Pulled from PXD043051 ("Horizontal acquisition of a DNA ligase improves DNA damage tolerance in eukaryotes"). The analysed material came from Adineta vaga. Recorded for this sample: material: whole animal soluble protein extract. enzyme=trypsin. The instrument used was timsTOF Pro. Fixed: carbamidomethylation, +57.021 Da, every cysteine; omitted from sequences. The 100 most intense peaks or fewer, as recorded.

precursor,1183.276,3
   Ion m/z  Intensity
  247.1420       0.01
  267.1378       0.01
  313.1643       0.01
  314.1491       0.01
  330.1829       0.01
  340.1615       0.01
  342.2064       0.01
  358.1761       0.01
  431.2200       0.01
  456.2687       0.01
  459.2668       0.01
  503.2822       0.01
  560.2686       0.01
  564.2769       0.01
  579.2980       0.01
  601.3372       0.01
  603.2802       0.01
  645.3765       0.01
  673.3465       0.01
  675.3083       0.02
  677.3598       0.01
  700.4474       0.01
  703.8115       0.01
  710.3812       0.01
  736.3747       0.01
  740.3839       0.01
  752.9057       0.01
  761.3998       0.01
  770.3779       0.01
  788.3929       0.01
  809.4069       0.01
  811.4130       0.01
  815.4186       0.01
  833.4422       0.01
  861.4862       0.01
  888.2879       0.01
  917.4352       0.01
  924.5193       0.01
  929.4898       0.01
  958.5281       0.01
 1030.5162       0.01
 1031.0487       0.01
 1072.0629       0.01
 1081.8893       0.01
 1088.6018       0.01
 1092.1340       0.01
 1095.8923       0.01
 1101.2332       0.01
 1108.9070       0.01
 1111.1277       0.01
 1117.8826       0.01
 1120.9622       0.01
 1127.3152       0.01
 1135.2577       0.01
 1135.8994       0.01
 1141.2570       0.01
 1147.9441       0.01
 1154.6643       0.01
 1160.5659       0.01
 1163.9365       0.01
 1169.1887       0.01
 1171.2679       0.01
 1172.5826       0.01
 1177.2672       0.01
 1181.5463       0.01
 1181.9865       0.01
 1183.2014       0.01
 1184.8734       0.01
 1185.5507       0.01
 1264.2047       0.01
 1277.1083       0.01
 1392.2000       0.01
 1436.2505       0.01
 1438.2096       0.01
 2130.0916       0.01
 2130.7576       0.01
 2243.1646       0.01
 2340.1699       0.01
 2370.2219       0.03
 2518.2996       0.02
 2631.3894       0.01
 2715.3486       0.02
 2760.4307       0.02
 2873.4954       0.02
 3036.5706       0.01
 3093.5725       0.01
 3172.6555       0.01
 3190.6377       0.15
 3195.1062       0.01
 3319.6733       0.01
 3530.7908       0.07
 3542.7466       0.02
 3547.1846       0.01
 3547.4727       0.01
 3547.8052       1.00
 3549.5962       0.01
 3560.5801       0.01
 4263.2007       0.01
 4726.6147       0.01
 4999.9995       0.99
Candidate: AGTQPGYLELFQTNNALLDQIQHALASYLETK (0.60); or none of these (0.40)
Precursor neutral mass: 3546.806 Da
Marked peaks:
- prec, 3547.8052
- y28, 3190.6377
- y22, 2518.2996
- y24, 2760.4307
- y25, 2873.4954
- b7, 675.3083
- b8, 788.3929
- y20, 2243.1646
- b10, 1030.5162
- b9, 917.4352
- b4-H2O, 340.1615
- y23, 2631.3894
- b4, 358.1761
- y27, 3093.5725
- y26, 3036.5706
- y6, 740.3839
- b8-H2O, 770.3779
- y7, 811.4130
- prec-H2O^3, 1177.2672
- b11-NH3, 1160.5659